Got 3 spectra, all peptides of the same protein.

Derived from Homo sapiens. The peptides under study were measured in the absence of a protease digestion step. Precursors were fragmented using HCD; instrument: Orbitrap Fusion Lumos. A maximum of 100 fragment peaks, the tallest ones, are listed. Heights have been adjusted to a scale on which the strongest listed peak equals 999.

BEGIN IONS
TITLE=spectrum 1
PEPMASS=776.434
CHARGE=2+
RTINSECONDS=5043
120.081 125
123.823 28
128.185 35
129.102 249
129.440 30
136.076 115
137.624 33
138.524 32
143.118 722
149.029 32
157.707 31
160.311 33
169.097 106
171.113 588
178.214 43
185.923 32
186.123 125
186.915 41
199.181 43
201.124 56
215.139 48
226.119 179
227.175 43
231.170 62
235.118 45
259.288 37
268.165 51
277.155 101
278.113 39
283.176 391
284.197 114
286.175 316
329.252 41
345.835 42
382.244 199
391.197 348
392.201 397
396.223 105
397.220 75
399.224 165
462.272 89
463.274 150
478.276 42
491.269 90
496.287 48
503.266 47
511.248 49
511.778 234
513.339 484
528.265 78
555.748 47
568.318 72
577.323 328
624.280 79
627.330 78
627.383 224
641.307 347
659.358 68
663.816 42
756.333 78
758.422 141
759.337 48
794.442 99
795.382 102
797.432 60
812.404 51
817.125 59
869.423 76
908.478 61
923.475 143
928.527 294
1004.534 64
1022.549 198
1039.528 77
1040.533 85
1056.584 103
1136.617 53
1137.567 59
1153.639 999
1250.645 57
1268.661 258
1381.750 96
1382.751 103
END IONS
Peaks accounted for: y2 +VL = 231.170, y5 +PGK = 513.339, y6 +N = 627.383, y7 +M = 758.422, y9 +GL = 928.527, y10 +Q = 1056.584, y11 +P = 1153.639, y11(2+) = 577.323, y12 +D = 1268.661, y13 +L = 1381.750, b2 +AV = 171.113, b3 +L = 284.197, b4 +D = 399.224, b8 = 794.442, b10 +MN = 1039.528, y11-NH3 = 1136.617, y12-H2O = 1250.645, a2 = 143.118, internal-GK = 186.123, internal-PQ = 226.119, internal-PGK = 283.176, internal-PGKV = 382.244, internal-PQGL = 396.223, internal-NPGK = 397.220, internal-PQGLMN = 641.307, b10 iso1 = 1040.533, y13 iso1 = 1382.751
Possible sequences:
1) AVLDPQGLMNPGKVL - secure, 99%

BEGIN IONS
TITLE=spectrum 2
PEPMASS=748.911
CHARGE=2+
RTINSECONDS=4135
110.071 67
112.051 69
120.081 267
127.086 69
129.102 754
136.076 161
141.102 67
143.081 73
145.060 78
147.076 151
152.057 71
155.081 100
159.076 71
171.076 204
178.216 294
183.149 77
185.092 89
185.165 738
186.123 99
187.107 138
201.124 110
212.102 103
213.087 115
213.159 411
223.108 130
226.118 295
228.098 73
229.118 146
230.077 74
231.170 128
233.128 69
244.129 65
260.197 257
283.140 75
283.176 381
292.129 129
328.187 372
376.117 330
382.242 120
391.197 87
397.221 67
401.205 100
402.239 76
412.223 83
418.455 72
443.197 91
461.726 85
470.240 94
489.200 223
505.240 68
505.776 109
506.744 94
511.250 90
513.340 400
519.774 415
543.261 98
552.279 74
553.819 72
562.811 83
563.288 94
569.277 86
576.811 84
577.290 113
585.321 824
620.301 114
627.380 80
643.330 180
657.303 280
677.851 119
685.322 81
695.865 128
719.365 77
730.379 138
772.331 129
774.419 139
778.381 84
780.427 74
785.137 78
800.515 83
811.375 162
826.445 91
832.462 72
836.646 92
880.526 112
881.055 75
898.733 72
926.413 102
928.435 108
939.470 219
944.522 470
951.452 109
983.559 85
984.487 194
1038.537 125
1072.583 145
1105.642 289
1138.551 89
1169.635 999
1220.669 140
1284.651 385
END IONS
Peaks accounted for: y2 +VL = 231.170, y5 +PGK = 513.340, y6 +N = 627.380, y7 +M[Oxidation] = 774.419, y9 +GL = 944.522, y10 +Q = 1072.583, y11 +P = 1169.635, y11(2+) = 585.321, y12 +D = 1284.651, b2 +VL = 213.159, b3 +D = 328.187, b9 = 984.487, b11 +PG = 1138.551, y9-CH4SO = 880.526, y11-CH4SO = 1105.642, y11-NH3(2+) = 576.811, y12-CH4SO = 1220.669, a2 = 185.165, internal-PQG = 283.140, internal-PGK = 283.176, internal-PGKV = 382.242, internal-NPGK = 397.221, internal-PQGLM[Oxidation] = 543.261, internal-PQGLM[Oxidation]N = 657.303
Possible sequences:
1) VLDPQGLM[Oxidation]NPGKVL - secure, 99%

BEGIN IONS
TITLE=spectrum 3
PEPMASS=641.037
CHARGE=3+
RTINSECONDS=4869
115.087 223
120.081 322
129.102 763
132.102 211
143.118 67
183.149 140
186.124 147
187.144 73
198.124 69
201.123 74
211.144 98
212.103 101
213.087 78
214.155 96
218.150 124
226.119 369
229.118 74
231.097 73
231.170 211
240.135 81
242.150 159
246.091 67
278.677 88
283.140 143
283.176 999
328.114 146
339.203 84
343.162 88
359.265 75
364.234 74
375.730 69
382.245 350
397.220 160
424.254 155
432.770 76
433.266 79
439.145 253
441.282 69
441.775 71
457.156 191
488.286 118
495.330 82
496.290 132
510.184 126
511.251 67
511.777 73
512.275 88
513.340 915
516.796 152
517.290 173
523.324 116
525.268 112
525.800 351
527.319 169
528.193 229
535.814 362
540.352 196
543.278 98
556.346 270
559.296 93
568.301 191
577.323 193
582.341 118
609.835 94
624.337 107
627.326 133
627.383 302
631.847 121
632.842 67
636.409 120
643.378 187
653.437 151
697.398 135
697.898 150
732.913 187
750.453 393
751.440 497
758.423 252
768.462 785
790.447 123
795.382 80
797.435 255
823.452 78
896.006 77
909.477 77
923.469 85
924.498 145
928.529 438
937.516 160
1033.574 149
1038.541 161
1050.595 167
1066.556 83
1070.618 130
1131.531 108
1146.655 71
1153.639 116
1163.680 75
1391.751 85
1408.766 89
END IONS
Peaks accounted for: y1 +L = 132.102, y2 +V = 231.170, y3 +K = 359.265, y5 +PG = 513.340, y6 +N = 627.383, y7 +M = 758.423, y9 +GL = 928.529, y11 +PQ = 1153.639, y11(2+) = 577.323, b2 +QL = 242.150, b4 +KA = 441.282, b5 +V = 540.352, b6 +L = 653.437, b7 +D = 768.462, b8(2+) +P = 433.266, b10 +QG = 1050.595, b10(2+) = 525.800, b11 +L = 1163.680, b11(2+) = 582.341, b13 +MN = 1408.766, b4-NH3 = 424.254, b5-NH3 = 523.324, b6-NH3 = 636.409, b7-H2O = 750.453, b7-NH3 = 751.440, b7-H2O(2+) = 375.730, b9-H2O(2+) = 488.286, b10-NH3 = 1033.574, b10-H2O(2+) = 516.796, b10-NH3(2+) = 517.290, b11-NH3 = 1146.655, a2 = 214.155, internal-GK = 186.124, internal-PQ-CO = 198.124, internal-LD-CO = 201.123, internal-NP = 212.103, internal-DP = 213.087, internal-PQ = 226.119, internal-LD = 229.118, internal-MN = 246.091, internal-PQG = 283.140, internal-PGK = 283.176, internal-PGKV = 382.245, internal-NPGK = 397.220
Possible sequences:
1) QLKAVLDPQGLMNPGKVL - secure, 99%

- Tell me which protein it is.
  Probable D-lactate dehydrogenase, mitochondrial (LDHD, Q86WU2).

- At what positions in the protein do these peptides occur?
  QLKAVLDPQGLMNPGKVL (490-507), AVLDPQGLMNPGKVL (493-507), VLDPQGLMNPGKVL (494-507).

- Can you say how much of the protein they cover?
  Residues covered: 18; residues in the protein: 507; coverage: 4%.